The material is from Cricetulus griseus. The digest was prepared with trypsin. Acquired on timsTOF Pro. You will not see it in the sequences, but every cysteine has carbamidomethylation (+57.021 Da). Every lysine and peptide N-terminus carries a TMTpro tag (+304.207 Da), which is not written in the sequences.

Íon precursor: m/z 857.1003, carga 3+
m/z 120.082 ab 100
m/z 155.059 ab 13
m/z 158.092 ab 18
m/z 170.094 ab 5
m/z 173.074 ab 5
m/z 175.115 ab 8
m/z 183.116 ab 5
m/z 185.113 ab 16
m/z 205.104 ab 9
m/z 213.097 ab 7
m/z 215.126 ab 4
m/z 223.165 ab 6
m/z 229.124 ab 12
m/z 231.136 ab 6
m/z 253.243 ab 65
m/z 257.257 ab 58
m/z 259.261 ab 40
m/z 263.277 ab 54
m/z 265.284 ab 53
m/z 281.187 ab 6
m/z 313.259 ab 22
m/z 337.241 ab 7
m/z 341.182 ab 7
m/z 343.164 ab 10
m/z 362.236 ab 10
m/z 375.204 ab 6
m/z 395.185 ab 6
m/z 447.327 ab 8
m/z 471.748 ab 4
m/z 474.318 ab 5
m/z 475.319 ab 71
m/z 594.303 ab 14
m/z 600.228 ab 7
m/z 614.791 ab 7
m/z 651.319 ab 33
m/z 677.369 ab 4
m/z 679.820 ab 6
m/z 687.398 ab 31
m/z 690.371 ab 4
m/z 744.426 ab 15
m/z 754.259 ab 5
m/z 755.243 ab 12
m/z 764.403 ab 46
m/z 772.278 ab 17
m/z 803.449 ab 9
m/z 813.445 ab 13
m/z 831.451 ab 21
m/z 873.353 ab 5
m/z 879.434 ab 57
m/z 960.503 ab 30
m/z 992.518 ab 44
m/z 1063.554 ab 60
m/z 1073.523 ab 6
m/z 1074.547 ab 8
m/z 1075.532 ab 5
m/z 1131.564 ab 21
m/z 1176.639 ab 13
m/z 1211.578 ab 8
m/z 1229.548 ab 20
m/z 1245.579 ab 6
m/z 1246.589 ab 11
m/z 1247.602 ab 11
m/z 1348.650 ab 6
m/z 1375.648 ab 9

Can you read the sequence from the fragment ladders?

A neutral mass of 2568.279 Da follows from the precursor at m/z 857.1003 with charge 3+.

The y series goes from the C-terminus, and its starting value is water plus a proton (19.018):
y? 594.303: +575.285 = a gap that this step does not resolve
y? 651.319: +57.016 = G
y? 764.403: +113.084 = L/I
y? 879.434: +115.031 = D
y? 992.518: +113.084 = L/I
y? 1063.554: +71.036 = A
y? 1176.639: +113.085 = L/I
From the end of the y ladder to the whole peptide (MH+): 1392.65 = a gap that this step does not resolve

Take a proton (1.007) as the start and read the b series from the N-terminus:
b1 362.236: +361.229 = G with the terminal +304.21
b2 475.319: +113.083 = L/I
b4 687.398: +212.079 = tentatively D + P, order unknown
b5 744.426: +57.028 = G
b6 831.451: +87.025 = S
b7 960.503: +129.052 = E
b8 1074.547: +114.044 = N
b9 1131.564: +57.017 = G
b10 1246.589: +115.025 = D

The complement of y 1176.639 lies 147.07 from b 1246.589: F

Result: GL(212.079 Da)GSENGDFLALDLG(575.285 Da), incomplete where a mass is shown. L stands for leucine or isoleucine, which have the same mass.

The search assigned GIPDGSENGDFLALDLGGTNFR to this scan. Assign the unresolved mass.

PD weighs 212.080, for the gap of 212.079.
GTNFR weighs 575.282, for the gap of 575.285.
Its calculated mass is 2568.278 Da, and the precursor gives 2568.279.

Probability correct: 99%
Ion assignments: imm F 120.082, y1-NH3 158.092, DLGG internal 343.164, b1 362.236, a2 447.327, b2 475.319, y5 594.303, PDGSEN internal 600.228, y6 651.319, b4 687.398, b5 744.426, y7 764.403, b6-H2O 813.445, b6 831.451, y8 879.434, b7 960.503, y9 992.518, y10 1063.554, b8 1074.547, b9 1131.564, y11 1176.639, b10-NH3 1229.548, b10 1246.589, b10 isotope 1247.602, b11-H2O 1375.648